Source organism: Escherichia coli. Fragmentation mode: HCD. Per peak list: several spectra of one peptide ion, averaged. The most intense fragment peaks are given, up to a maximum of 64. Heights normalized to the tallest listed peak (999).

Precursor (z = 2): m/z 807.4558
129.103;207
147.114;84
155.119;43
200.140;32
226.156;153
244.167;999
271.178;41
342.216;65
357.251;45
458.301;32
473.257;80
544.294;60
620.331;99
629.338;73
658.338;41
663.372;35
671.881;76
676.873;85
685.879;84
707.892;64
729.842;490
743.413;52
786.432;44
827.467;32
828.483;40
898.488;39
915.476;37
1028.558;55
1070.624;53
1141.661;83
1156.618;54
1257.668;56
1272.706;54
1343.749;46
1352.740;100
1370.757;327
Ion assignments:
147.114	y(1)
244.167	y(2)
357.251	y(3)
458.301	y(4)
828.483	y(7)
1070.624	y(9)
1141.661	y(10)
1272.706	y(11)
1343.749	y(12)
707.892	y(13)^2+
743.413	y(14)^2+
200.140	b(2)
271.178	b(3)
342.216	b(4)
473.257	b(5)
544.294	b(6)
658.338	b(7)
786.432	b(8)
915.476	b(9)
1028.558	b(10)
1156.618	b(11)
1257.668	b(12)
629.338	b(12)^2+
1370.757	b(13)
685.879	b(13)^2+
129.103	y(1)-H2O
226.156	y(2)-H2O
663.372	y(12)-H2O^2+
620.331	b(12)-H2O^2+
1352.740	b(13)-H2O
676.873	b(13)-H2O^2+
Best match: KAAAMANKELQTIPK [almost certain, 99%]
Theoretical neutral mass: 1612.8971 Da
Explained intensity: 83%
Cleavages seen: 14 of 14
Species: Escherichia coli
Order taken from the database: none